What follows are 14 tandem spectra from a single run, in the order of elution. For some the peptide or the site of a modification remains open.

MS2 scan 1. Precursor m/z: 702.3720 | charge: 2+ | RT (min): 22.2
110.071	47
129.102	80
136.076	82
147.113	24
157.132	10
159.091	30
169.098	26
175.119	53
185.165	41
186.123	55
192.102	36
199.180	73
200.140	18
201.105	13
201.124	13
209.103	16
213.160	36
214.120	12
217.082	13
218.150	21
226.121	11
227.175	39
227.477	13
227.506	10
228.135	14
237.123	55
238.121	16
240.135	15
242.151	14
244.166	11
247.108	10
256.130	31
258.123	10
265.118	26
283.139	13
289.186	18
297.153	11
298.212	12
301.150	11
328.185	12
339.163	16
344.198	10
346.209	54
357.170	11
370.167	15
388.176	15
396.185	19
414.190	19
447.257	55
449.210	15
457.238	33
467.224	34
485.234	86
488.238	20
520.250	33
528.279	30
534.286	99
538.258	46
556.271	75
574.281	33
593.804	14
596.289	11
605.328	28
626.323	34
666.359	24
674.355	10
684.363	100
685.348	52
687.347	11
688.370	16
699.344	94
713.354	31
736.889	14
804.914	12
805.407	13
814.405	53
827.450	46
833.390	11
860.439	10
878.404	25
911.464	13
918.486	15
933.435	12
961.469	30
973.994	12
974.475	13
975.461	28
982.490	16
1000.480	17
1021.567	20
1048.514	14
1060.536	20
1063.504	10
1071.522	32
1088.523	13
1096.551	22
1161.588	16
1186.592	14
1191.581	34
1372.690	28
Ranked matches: {"VIMVTGDHPITAK + a sodium ion in place of a proton (+21.982 Da) (site open)": "40%"}
Peak annotations: 110.071 imm H | 129.102 y1-H2O | 147.113 y1 | 185.165 a2 | 200.140 y2-H2O | 201.124 y2-NH3 | 213.160 b2 | 218.150 y2 | 344.198 b3 | 593.804 b11^2+ | 596.289 y11^2+ | 860.439 y8 | 961.469 y9 | 1060.536 y10 | 1186.592 b11 | 1191.581 y11

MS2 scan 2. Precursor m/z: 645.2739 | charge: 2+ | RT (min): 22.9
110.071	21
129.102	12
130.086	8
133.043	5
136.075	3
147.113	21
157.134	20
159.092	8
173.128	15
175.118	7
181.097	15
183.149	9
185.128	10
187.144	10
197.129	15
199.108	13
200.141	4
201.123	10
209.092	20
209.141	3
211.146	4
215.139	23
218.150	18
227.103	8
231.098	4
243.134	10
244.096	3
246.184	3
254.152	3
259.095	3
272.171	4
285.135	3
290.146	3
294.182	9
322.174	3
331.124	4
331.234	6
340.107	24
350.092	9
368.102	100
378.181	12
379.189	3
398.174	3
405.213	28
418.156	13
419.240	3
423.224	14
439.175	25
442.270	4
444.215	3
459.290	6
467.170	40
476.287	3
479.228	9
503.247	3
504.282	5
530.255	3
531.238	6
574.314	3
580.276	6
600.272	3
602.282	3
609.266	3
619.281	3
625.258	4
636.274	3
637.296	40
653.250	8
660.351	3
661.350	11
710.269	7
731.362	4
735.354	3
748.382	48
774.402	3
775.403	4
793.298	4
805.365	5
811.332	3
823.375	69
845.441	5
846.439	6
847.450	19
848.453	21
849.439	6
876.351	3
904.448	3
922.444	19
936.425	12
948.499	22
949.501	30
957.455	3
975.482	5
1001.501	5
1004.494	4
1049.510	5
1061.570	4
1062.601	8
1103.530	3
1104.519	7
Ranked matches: {"C[+39.9949]SHVWGTTC[+57.0215]AK": "75%"}
Peak annotations: 110.071 imm H | 129.102 y1-H2O | 130.086 y1-NH3 | 133.043 imm C(cam) | 147.113 y1 | 159.092 imm W | 200.141 y2-H2O | 201.123 y2-NH3 | 218.150 y2 | 340.107 a3 | 350.092 b3-H2O | 368.102 b3 | 378.181 y3 | 439.175 a4 | 467.170 b4 | 479.228 y4 | 530.255 y9^2+ | 580.276 y5 | 619.281 y6-H2O | 625.258 a5 | 636.274 precursor-H2O^2+ | 637.296 y6 | 653.250 b5 | 710.269 b6 | 805.365 y7-H2O | 823.375 y7 | 922.444 y8

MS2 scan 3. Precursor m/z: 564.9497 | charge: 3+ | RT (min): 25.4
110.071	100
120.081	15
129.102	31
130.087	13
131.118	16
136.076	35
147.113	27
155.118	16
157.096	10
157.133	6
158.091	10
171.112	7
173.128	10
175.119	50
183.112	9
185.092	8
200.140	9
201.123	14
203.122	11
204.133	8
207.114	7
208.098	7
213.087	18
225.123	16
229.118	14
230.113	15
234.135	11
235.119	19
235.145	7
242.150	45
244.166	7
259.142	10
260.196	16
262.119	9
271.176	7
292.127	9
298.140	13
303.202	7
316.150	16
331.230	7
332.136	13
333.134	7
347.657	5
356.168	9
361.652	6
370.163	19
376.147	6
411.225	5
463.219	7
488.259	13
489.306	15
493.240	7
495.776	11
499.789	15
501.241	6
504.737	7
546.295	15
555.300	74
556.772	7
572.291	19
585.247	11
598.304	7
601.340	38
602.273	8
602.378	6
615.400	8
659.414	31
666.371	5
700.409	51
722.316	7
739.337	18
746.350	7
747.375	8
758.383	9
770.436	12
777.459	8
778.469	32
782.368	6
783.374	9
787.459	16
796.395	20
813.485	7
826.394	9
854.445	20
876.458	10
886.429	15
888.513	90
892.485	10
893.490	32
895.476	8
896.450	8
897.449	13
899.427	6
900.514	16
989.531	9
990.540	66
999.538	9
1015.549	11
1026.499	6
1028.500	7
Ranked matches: {"KGAC[+57.0215]ANHVSTMAGFLK via the M+1 peak": "99%"}
Mods: carbamidomethylation on C4 | Chemical formula: C72H118N22O21S2 | Calculated mass: 1690.8283 Da
Peak annotations: 110.071 imm H | 120.081 b3-H2O^2+ | 129.102 y1-H2O | 130.087 y1-NH3 | 147.113 y1 | 204.133 y3^2+ | 260.196 y2 | 361.652 b7-NH3^2+ | 370.163 b7^2+ | 463.219 b9^2+ | 504.737 b10-H2O^2+ | 585.247 b6-NH3 | 602.273 b6 | 666.371 y6 | 722.316 b7-NH3 | 739.337 b7 | 782.368 y15^2+ | 854.445 y8 | 1026.499 b10

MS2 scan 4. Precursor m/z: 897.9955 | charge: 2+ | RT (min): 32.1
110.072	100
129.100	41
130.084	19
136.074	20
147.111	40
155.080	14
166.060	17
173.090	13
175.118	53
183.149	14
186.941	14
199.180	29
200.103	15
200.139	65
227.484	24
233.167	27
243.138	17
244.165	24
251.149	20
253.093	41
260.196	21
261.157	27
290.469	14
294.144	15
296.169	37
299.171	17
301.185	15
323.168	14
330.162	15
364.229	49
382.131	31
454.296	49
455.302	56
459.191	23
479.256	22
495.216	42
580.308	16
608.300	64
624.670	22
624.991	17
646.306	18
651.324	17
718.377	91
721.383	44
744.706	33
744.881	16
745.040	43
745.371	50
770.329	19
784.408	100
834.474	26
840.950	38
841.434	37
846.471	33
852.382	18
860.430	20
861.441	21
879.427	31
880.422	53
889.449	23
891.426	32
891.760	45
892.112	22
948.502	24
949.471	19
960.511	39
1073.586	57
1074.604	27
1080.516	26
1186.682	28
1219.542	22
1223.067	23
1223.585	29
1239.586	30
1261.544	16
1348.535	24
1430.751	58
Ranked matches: {"ILHDEILNKPMETLK via the M+1 peak": "99%"}
Mods: none | Chemical formula: C80H136N20O24S | Calculated mass: 1792.9757 Da
Peak annotations: 110.072 imm H | 129.100 y1-H2O | 130.084 y1-NH3 | 147.111 y1 | 199.180 a2 | 260.196 y2 | 364.229 b3 | 382.131 internal HDE | 459.191 internal PMET | 479.256 b4 | 495.216 internal LHDE | 580.308 a5 | 608.300 b5 | 718.377 y6 | 721.383 b6 | 784.408 y13^2+ | 834.474 b7 | 840.950 y14^2+ | 846.471 y7 | 948.502 b8 | 960.511 y8 | 1073.586 y9 | 1186.682 y10 | 1430.751 y12

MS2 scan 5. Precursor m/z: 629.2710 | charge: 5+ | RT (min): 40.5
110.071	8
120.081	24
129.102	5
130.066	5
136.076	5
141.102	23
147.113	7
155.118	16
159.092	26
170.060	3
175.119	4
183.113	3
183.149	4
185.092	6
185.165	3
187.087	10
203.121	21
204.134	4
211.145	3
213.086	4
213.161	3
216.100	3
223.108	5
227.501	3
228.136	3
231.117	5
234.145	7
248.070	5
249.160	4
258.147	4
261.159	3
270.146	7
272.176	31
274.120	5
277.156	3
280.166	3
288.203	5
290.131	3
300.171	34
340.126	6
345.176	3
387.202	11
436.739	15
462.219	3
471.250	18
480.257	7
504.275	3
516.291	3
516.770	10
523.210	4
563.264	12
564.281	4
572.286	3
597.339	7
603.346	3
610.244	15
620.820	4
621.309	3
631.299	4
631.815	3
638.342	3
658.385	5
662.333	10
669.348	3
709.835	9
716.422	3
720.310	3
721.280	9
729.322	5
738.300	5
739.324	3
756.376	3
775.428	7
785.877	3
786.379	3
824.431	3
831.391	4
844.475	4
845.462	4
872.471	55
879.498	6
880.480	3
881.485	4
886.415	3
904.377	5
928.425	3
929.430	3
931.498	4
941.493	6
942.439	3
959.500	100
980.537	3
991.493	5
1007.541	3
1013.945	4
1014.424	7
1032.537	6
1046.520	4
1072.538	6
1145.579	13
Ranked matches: {"VMWNTAVHSEFMHDHVDYGFQSC[+57.0215]ESK via the M+1 peak": "50%", "VMWN[+0.9840]TAVHSEFMHDHVDYGFQSC[+57.0215]ESK": "5%"}
Peak annotations (first sequence): 110.071 imm H | 120.081 imm F | 129.102 y1-H2O | 136.076 imm Y | 147.113 y1 | 159.092 imm W | 203.121 a2 | 231.117 b2 | 234.145 y2 | 345.176 y3-H2O | 523.210 y4 | 610.244 y5 | 720.310 y6-H2O | 721.280 y6-NH3 | 738.300 y6

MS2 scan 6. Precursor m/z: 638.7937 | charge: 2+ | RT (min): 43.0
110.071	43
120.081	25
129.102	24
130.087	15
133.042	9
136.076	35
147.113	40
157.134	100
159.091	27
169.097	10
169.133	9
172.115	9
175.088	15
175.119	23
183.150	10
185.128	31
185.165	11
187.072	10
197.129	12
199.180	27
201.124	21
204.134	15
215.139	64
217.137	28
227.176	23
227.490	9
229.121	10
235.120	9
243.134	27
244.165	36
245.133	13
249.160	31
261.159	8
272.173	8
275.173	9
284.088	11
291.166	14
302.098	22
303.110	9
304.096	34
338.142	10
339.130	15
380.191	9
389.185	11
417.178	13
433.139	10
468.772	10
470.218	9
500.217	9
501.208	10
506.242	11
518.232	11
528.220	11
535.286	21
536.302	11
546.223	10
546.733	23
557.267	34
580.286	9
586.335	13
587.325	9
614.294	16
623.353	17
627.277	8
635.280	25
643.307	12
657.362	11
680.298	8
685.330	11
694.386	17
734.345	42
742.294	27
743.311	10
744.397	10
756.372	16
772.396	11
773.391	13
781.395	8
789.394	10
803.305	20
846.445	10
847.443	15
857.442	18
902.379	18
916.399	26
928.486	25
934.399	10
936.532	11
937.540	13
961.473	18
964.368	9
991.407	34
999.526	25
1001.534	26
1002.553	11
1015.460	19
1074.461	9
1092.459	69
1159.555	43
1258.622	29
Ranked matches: {"AITGFDDPFSGK with a sodium ion in place of a proton (+21.982 Da) (unlocalised)": "90%"}
Peak annotations: 120.081 imm F | 129.102 y1-H2O | 130.087 y1-NH3 | 147.113 y1 | 157.134 a2 | 185.128 b2 | 204.134 y2 | 291.166 y3 | 535.286 y5 | 546.733 y10^2+ | 742.294 b7 | 934.399 y8 | 991.407 y9 | 1092.459 y10

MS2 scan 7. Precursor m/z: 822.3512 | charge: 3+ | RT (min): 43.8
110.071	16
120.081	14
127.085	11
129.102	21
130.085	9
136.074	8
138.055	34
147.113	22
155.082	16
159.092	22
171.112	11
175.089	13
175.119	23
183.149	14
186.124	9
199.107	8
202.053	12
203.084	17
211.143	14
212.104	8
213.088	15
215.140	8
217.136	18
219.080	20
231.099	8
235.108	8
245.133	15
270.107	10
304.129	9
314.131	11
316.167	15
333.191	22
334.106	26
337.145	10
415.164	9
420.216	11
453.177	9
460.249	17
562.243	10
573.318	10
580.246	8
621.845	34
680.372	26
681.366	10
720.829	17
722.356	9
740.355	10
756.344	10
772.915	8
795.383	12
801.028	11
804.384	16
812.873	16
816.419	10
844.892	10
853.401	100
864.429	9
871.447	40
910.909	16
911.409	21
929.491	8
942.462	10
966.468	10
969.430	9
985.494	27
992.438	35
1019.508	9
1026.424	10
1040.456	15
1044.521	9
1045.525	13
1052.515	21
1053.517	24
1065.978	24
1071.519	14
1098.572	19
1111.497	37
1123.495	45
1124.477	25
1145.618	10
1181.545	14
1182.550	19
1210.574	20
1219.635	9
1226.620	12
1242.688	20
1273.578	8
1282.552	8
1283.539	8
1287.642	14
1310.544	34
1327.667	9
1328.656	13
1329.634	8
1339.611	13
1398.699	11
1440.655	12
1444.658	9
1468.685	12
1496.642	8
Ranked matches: {"AM[+15.9949]DFYDPERHDEFDFISGTR via the M+1 peak": "99%"}
Mods: oxidation on M2 | Chemical formula: C108H150N28O37S | Calculated mass: 2463.0437 Da
Peak annotations: 110.071 imm H | 120.081 imm F | 136.074 imm Y | 155.082 b2-CH4SO | 175.119 y1 | 219.080 b2 | 270.107 b3-CH4SO | 316.167 y3-NH3 | 333.191 y3 | 334.106 b3 | 420.216 y4 | 680.372 y6 | 740.355 y12^2+ | 844.892 y14-NH3^2+ | 853.401 y14^2+ | 910.909 y15^2+ | 911.409 y15^2+ M+1 | 942.462 y8 | 992.438 y16^2+ | 1053.517 y9-H2O | 1065.978 y17^2+ | 1071.519 y9 | 1123.495 y18^2+

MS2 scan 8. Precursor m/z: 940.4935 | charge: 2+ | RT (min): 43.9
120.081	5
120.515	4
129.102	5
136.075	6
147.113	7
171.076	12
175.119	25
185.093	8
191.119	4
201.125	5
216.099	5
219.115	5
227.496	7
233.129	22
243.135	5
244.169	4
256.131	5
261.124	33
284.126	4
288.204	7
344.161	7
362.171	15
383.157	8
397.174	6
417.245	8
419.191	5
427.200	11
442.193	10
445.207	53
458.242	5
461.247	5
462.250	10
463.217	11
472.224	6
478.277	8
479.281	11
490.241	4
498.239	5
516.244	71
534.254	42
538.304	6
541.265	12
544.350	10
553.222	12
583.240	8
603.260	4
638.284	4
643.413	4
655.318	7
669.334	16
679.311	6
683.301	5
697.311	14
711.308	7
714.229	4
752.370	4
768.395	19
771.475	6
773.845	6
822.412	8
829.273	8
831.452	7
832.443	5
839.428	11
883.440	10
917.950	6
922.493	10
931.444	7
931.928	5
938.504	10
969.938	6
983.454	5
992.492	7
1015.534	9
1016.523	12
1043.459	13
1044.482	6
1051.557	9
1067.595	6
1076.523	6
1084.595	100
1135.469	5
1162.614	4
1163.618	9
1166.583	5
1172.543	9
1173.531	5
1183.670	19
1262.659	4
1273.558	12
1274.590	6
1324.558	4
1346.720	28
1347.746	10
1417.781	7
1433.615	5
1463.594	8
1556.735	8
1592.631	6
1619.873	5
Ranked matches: {"[+26.0157]-YATTAYVPSEQVNLAVK": "90%"}
Mods: an acetaldehyde adduct on the N-terminus | Calculated mass: 1878.9727 Da
Peak annotations: 129.102 y1-H2O | 136.075 imm Y | 147.113 y1 | 185.093 internal PS | 233.129 a2 | 261.124 b2 | 344.161 b3-H2O | 362.171 b3 | 442.193 internal PSEQ | 445.207 b4-H2O | 463.217 b4 | 516.244 b5-H2O | 534.254 b5 | 541.265 internal PSEQV | 544.350 y5 | 643.413 y6 | 679.311 b6-H2O | 697.311 b6 | 771.475 y7 | 1084.595 y10 | 1183.670 y11 | 1346.720 y12 | 1417.781 y13 | 1619.873 y15

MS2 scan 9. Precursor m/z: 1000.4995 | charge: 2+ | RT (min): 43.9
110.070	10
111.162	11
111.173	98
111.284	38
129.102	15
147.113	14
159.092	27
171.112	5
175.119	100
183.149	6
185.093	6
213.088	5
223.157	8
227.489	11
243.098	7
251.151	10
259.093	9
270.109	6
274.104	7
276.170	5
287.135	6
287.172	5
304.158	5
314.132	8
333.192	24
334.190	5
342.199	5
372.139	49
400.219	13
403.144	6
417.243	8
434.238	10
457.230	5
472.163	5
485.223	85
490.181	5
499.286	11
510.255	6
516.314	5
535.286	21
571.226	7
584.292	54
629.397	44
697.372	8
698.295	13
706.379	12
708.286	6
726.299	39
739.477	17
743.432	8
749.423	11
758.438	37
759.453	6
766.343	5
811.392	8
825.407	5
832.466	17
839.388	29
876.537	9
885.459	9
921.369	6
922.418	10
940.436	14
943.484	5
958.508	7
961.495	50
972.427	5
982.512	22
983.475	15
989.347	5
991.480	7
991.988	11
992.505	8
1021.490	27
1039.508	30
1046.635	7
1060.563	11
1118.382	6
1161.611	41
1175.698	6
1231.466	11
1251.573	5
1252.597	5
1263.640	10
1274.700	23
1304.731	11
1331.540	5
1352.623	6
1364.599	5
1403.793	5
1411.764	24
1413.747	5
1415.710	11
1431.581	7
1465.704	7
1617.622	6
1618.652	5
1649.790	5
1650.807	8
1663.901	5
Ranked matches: {"SGEESVHITVPDTITTWK": "99%"}
Mods: none | Chemical formula: C88H138N22O31 | Calculated mass: 1998.9898 Da | Peptide ends: one end was not made by the enzyme
Peak annotations: 110.070 imm H | 129.102 y1-H2O | 147.113 y1 | 159.092 imm W | 274.104 b3 | 314.132 internal PDT | 333.192 y2 | 403.144 b4 | 434.238 y3 | 472.163 b5-H2O | 490.181 b5 | 535.286 y4 | 571.226 b6-H2O | 697.372 y12-H2O^2+ | 706.379 y12^2+ | 708.286 b7-H2O | 726.299 b7 | 749.423 y6 | 811.392 a8 | 825.407 b16-H2O^2+ | 839.388 b8 | 922.418 b9-H2O | 940.436 b9 | 943.484 y8-H2O | 961.495 y8 | 991.480 precursor-H2O^2+ | 991.988 precursor-NH3^2+ | 1021.490 b10-H2O | 1039.508 b10 | 1060.563 y9 | 1161.611 y10 | 1251.573 b12 | 1274.700 y11 | 1352.623 b13 | 1411.764 y12 | 1465.704 b14 | 1649.790 b16-H2O | 1650.807 b16-H2O M+1

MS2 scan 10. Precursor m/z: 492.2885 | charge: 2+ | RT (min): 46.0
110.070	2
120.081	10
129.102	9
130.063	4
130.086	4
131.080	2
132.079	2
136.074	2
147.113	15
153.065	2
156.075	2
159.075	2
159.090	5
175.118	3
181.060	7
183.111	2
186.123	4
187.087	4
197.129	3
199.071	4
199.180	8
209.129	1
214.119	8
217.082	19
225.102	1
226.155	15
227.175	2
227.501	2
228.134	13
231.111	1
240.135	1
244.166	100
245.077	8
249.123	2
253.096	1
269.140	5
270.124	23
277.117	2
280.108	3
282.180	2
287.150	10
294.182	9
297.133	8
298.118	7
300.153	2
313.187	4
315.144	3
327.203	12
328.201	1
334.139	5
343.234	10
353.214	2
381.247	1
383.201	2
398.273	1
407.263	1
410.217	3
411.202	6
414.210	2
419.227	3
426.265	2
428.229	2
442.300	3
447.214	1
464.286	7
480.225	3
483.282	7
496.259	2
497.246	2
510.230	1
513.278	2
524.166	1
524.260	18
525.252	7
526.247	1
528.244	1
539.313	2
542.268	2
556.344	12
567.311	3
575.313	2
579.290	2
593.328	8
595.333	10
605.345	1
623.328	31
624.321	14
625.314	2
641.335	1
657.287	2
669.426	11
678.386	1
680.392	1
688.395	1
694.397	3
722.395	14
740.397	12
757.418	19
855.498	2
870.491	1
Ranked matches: {"QWLNVVPK": "99%"}
Mods: none | Chemical formula: C47H74N12O11 | Calculated mass: 982.5600 Da | Peptide ends: one end was not made by the enzyme
Peak annotations: 129.102 y1-H2O | 130.086 y1-NH3 | 147.113 y1 | 159.090 imm W | 186.123 internal NV-CO | 197.129 internal VP | 214.119 internal NV | 226.155 y2-H2O | 228.134 internal LN | 244.166 y2 | 287.150 a2 | 297.133 b2-H2O | 298.118 b2-NH3 | 313.187 internal NVV | 315.144 b2 | 327.203 internal LNV | 343.234 y3 | 410.217 b3-H2O | 411.202 b3-NH3 | 414.210 internal WLN | 428.229 b3 | 442.300 y4 | 483.282 precursor-H2O^2+ | 513.278 internal WLNV | 524.260 b4-H2O | 525.252 b4-NH3 | 539.313 y5-NH3 | 542.268 b4 | 556.344 y5 | 623.328 b5-H2O | 624.321 b5-NH3 | 641.335 b5 | 669.426 y6 | 722.395 b6-H2O | 740.397 b6 | 855.498 y7

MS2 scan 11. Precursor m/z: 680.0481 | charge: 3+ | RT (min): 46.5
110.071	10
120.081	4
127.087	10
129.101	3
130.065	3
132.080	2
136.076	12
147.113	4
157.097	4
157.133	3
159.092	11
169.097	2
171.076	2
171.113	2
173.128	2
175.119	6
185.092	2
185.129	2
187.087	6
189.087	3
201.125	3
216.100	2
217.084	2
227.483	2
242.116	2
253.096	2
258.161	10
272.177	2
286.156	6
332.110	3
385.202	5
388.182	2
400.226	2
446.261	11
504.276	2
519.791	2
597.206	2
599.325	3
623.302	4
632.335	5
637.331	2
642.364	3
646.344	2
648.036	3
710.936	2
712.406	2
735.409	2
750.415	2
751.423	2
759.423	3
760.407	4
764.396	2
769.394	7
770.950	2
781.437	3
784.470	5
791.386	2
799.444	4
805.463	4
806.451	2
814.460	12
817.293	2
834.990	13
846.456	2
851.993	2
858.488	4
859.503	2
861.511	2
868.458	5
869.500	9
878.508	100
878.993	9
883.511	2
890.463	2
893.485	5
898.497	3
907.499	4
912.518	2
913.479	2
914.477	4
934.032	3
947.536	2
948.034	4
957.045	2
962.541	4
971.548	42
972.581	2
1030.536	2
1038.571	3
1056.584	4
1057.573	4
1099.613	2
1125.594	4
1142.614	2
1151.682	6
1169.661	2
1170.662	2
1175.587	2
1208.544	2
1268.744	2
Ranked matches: {"RAGLGSGLSLSGIVHQELSR via the M+1 peak": "90%"}
Mods: none | Chemical formula: C86H149N29O28 | Calculated mass: 2036.1127 Da
Peak annotations: 110.071 imm H | 175.119 y1 | 385.202 y6^2+ | 400.226 b9^2+ | 504.276 y4 | 519.791 y9^2+ | 599.325 b7 | 632.335 y5 | 712.406 b8 | 769.394 y6 | 781.437 b9-H2O | 799.444 b9 | 868.458 y7 | 912.518 b10 | 1038.571 y9 | 1056.584 b12 | 1125.594 y10 | 1169.661 b13 | 1170.662 b13 M+1 | 1268.744 b14

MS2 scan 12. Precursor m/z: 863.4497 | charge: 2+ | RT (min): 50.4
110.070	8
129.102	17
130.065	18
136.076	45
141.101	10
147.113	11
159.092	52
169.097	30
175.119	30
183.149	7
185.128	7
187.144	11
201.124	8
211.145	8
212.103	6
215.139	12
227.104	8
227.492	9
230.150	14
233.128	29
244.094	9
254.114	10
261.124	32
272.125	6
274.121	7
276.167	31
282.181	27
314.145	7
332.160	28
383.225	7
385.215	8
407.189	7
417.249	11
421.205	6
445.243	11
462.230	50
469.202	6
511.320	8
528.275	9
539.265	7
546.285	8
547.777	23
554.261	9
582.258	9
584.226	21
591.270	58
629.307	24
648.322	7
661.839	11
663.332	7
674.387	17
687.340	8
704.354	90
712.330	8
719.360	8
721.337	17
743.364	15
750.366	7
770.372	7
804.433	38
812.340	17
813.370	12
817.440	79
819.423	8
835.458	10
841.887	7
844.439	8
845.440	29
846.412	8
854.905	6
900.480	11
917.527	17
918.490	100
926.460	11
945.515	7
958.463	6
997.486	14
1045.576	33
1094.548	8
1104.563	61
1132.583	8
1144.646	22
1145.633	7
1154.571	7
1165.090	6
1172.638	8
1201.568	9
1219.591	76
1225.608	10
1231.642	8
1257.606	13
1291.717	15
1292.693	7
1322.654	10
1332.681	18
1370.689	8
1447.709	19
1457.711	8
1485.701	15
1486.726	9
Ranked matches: {"PSSYFVQLPQYIQR": "90%"}
Mods: none | Chemical formula: C81H120N20O22 | Calculated mass: 1724.8886 Da
Peak annotations: 136.076 imm Y | 175.119 y1 | 254.114 b3-H2O | 272.125 b3 | 554.261 a5 | 582.258 b5 | 804.433 y6 | 917.527 y7 | 1045.576 y8 | 1144.646 y9 | 1291.717 y10

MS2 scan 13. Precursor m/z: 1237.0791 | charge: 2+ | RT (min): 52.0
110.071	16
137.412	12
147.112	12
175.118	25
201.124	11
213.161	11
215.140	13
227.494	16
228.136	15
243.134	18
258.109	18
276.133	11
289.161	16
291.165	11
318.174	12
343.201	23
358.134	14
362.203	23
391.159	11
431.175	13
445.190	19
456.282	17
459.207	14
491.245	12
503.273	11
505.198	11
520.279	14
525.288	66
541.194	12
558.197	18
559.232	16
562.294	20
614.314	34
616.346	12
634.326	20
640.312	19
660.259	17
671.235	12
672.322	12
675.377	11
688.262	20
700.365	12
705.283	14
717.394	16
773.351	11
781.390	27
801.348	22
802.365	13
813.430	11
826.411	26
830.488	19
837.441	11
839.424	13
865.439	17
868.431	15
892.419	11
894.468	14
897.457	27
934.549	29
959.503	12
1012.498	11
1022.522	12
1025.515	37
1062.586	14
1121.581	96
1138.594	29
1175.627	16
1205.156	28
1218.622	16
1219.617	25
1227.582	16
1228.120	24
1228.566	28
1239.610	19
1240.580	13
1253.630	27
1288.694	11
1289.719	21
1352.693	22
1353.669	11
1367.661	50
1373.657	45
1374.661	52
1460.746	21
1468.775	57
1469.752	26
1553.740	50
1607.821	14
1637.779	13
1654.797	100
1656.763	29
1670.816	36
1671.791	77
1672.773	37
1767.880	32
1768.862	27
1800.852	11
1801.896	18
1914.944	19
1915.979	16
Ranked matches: {"AENNEFITWNDIQASVDHVNR via the M+1 peak": "98%"}
Mods: none | Chemical formula: C106H158N32O37 | Calculated mass: 2471.1466 Da
Peak annotations: 110.071 imm H | 175.118 y1 | 289.161 y2 | 358.134 internal ENN | 391.159 internal NEF | 525.288 y4 | 541.194 b5-NH3 | 640.312 y5 | 688.262 b6-NH3 | 705.283 b6 | 801.348 b7-NH3 | 826.411 y7 | 897.457 y8 | 1025.515 y9 | 1121.581 y10-NH3 | 1138.594 y10 | 1227.582 precursor-H2O^2+ | 1253.630 y11 | 1367.661 y12 | 1553.740 y13 | 1637.779 y14-NH3 | 1654.797 y14 | 1767.880 y15 | 1914.944 y16

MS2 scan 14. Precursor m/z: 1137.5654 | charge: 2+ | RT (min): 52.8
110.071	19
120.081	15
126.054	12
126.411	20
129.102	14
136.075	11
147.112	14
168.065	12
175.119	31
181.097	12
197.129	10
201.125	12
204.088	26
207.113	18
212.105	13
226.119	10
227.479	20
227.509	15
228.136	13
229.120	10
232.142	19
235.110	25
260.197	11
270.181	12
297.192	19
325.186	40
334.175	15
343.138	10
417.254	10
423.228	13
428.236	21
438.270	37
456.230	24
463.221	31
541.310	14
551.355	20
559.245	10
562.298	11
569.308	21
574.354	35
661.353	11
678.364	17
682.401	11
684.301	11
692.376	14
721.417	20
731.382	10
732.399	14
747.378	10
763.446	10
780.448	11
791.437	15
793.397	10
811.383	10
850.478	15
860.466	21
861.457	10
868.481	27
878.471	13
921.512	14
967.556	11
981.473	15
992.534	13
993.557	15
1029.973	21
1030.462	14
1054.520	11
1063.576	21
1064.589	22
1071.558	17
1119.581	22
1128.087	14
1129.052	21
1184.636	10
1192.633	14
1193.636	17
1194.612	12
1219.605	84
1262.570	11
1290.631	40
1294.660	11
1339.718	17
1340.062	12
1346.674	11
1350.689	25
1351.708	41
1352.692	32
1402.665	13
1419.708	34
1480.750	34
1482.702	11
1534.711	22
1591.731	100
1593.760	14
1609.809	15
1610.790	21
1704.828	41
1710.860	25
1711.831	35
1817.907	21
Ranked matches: {"MPGGLLLGDEAPNFEANTTIGR via the M+1 peak": "99%"}
Mods: none | Chemical formula: C98H157N27O33S | Calculated mass: 2272.1158 Da
Peak annotations: 120.081 imm F | 175.119 y1 | 212.105 internal PGG | 228.136 internal GGL | 232.142 y2 | 325.186 internal PGGL | 343.138 b4 | 438.270 internal PGGLL | 456.230 b5 | 551.355 internal PGGLLL | 569.308 b6 | 661.353 y6 | 682.401 b7 | 721.417 b8-H2O | 732.399 y7 | 861.457 y8 | 1054.520 b11 | 1071.558 y21^2+ | 1219.605 y11 | 1290.631 y12 | 1402.665 y13-NH3 | 1419.708 y13 | 1534.711 y14 | 1591.731 y15 | 1704.828 y16 | 1817.907 y17

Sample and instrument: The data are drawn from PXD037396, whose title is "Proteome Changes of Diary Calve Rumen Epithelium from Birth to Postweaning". The material is from Bos taurus. Sample conditions: strain: Holstein; material: rumen epithelium. The protease here was trypsin. The instrument in this experiment was Q Exactive HF; ions were fragmented by HCD.